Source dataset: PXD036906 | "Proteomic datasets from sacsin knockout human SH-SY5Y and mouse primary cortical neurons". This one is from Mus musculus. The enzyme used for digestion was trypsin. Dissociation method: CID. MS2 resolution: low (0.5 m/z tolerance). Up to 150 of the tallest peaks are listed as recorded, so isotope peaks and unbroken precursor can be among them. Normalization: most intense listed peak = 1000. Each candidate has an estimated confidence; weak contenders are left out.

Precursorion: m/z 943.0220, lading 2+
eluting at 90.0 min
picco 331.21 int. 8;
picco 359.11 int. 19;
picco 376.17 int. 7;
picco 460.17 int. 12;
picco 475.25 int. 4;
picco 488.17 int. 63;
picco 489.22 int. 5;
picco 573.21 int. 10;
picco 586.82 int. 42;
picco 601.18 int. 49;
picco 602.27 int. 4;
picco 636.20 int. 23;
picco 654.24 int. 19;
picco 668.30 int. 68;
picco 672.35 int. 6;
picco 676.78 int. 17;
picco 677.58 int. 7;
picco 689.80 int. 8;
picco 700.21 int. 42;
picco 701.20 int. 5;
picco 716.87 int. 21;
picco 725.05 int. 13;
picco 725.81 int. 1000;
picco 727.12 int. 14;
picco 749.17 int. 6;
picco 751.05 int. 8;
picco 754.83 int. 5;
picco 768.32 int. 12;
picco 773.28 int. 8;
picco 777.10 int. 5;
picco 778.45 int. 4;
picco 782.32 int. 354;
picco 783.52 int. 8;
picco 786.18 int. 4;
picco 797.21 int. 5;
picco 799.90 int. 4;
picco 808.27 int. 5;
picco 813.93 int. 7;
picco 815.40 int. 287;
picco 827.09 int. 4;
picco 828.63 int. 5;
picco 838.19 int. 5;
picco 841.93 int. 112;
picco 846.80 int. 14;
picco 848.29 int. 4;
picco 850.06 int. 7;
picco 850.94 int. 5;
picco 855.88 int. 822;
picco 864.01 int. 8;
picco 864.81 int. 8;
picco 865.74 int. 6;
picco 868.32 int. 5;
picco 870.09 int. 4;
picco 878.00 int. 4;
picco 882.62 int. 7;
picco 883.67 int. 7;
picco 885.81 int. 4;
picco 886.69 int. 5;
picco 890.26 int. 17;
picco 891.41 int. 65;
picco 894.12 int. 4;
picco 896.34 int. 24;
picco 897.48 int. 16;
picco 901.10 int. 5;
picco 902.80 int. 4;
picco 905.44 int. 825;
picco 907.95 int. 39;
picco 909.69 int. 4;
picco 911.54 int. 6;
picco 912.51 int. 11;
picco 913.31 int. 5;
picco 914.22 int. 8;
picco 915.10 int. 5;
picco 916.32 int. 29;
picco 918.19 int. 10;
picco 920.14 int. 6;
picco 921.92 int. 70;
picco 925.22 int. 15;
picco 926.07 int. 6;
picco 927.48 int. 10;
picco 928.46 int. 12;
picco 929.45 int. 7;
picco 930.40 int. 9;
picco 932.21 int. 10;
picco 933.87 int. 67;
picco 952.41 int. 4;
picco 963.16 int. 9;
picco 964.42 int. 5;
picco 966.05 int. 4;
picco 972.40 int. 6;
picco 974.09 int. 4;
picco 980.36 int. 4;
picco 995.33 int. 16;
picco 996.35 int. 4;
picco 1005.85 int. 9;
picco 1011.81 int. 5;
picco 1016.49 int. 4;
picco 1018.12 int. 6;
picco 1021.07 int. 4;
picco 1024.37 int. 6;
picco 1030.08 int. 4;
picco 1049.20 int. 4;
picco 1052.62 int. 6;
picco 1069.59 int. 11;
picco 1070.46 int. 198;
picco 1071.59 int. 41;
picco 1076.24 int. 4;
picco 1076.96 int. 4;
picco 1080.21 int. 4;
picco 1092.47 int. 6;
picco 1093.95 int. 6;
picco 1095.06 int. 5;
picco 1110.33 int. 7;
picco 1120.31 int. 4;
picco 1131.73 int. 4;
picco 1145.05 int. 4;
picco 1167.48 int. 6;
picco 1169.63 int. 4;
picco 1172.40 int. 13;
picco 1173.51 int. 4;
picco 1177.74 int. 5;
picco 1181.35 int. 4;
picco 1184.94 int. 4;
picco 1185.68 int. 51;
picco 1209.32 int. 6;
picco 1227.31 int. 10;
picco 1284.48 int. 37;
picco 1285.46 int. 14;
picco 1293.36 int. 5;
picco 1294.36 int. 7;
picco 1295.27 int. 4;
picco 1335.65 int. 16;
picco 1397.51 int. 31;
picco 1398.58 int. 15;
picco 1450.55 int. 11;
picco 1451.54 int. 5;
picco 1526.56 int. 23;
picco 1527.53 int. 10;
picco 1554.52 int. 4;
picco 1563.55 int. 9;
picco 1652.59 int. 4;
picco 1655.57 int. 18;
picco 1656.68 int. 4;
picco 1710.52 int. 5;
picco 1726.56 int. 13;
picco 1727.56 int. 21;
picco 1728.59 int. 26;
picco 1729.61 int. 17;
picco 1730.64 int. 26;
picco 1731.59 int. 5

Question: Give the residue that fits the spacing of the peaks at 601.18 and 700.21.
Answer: The peaks are 99.03 apart, matching valine (V) with residue mass 99.07.

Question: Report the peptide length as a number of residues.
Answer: 12 amino acid residues.

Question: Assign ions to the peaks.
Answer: y7 1070.46 | y8 1185.68 | y9 1284.48 | y10 1397.51 | y11 1526.56 | b2 488.17 | b3 601.18 | b4 700.21 | b5 815.40 | b6^2+ 586.82 | b7^2+ 668.30 | b8^2+ 725.81 | b9^2+ 782.32 | b10^2+ 855.88 | b11^2+ 905.44 | prec-H2O^2+ 933.87 | b2 13C 489.22 | b3 13C 602.27 | b4 13C 701.20 | y7 13C 1071.59 | y9 13C 1285.46 | y10 13C 1398.58 | y11 13C 1527.53

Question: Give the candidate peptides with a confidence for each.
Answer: [TMT6plex]-EEIVDK[TMT6plex]YDLFVG (prob. 99%)

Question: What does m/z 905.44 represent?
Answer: The ion observed at m/z 905.44 is b11^2+. It represents the first 11 residues (EEIVDKYDLFV), charge 2+.